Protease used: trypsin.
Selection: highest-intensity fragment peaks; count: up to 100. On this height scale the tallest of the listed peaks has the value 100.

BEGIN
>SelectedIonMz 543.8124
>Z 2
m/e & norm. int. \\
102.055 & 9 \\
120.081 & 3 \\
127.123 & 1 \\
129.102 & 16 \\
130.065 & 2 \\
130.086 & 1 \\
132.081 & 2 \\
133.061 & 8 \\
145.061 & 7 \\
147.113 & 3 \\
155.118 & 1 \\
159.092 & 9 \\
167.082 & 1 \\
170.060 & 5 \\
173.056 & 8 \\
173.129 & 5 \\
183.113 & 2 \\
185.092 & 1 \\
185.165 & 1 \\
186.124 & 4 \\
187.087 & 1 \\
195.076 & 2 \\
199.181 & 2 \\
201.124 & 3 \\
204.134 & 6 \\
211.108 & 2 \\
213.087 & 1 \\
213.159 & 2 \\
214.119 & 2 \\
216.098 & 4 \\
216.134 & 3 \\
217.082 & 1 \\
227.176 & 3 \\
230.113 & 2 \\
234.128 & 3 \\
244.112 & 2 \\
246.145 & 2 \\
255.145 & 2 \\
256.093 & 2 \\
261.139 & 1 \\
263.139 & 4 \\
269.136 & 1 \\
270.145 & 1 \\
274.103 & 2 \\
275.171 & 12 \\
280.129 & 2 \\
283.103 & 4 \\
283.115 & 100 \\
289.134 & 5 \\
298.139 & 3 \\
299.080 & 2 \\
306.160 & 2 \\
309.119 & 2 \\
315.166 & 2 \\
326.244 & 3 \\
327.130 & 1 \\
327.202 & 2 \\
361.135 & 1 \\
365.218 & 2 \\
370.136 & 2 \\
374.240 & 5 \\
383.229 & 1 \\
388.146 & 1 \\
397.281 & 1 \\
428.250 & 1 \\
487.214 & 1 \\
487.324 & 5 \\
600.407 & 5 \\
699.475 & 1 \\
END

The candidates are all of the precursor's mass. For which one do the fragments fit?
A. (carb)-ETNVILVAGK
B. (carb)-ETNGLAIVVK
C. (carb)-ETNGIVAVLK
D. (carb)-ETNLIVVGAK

A, peptide (carb)-ETNVILVAGK.

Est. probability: 90%
Fragment annotation:
147.11,y1
204.13,y2
275.17,y3
374.24,y4
487.32,y5
600.41,y6
699.48,y7
173.06,b1
274.10,b2
388.15,b3
487.21,b4
129.10,y1-H2O
130.09,y1-NH3
186.12,y2-H2O
256.09,b2-H2O
370.14,b3-H2O
145.06,a1
102.06,Imm-E